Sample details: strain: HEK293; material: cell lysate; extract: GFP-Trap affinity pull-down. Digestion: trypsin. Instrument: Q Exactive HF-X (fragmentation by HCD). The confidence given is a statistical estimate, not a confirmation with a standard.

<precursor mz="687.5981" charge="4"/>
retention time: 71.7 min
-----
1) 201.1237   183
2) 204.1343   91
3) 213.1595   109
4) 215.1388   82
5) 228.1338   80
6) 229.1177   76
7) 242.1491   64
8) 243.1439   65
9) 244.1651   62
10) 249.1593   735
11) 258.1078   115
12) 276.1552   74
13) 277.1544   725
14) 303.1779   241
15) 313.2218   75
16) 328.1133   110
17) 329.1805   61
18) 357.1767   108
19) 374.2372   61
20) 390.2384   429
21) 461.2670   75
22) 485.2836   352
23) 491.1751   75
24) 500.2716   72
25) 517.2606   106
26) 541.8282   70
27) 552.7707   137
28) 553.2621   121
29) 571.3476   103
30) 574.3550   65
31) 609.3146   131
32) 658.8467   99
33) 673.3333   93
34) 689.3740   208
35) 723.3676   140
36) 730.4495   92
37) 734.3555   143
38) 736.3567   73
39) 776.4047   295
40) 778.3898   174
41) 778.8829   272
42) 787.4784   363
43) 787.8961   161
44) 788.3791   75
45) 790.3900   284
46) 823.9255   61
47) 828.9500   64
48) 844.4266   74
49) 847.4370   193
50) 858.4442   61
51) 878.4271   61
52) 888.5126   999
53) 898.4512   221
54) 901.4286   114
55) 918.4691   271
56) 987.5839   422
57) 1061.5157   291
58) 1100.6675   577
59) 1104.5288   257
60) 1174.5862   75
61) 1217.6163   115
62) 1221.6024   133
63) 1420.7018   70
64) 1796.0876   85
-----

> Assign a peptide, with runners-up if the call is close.
  VKTELPDDYIQEVIWQGEAKEEK	0.98

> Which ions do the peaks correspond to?
276.1552: y2, 790.3900: y7, 1104.5288: y9, 552.7707: y9^2, 1217.6163: y10, 609.3146: y10^2, 658.8467: y11^2, 723.3676: y12^2, 571.3476: b5, 898.4512: b8, 1061.5157: b9, 901.4286: y8-17, 778.3898: y13-18^2, 778.8829: y13-17^2, 258.1078: GEA internal, 328.1133: PDD internal, 329.1805: EAK internal, 357.1767: QEV internal, 491.1751: PDDY internal